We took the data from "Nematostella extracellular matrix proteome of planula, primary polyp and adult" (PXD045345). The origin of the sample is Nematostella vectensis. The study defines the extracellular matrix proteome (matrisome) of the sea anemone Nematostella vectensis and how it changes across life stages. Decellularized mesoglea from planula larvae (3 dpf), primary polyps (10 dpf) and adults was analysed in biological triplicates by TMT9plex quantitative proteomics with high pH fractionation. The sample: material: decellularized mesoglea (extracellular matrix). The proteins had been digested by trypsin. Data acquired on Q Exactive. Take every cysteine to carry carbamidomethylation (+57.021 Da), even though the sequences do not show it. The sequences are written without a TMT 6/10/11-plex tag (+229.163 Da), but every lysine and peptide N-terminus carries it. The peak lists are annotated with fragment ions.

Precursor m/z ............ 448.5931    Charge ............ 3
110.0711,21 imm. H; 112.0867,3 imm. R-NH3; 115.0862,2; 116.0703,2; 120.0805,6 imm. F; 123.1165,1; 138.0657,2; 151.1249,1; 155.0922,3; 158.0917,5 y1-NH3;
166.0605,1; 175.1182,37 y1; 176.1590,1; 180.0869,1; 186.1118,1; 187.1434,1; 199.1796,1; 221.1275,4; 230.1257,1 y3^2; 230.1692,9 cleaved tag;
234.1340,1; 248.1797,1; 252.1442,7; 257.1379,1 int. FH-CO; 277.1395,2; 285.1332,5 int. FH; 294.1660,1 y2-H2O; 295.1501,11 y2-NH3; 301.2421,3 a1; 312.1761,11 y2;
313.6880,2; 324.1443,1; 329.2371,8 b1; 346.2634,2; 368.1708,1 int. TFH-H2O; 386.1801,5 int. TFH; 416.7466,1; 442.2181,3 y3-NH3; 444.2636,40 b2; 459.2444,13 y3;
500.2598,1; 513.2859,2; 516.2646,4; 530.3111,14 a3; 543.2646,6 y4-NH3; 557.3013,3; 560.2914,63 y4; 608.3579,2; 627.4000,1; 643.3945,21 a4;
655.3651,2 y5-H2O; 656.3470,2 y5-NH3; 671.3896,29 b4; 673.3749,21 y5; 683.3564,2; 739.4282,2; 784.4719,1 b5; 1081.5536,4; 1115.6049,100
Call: VDNIITFHR
Estimated probability: 0.99
Modified residues: only the fixed ones
Formula: C58[13C]4H99N16[15N]O16
Intensity explained: 68%
Cleavages seen: 7 of 8
From protein: Uncharacterized protein (NEMVEDRAFT_v1g232575, A7S1M3)
Residues: 138-146
Precursor neutral mass: 1342.757 Da
Stretches of unproven order: N3-I4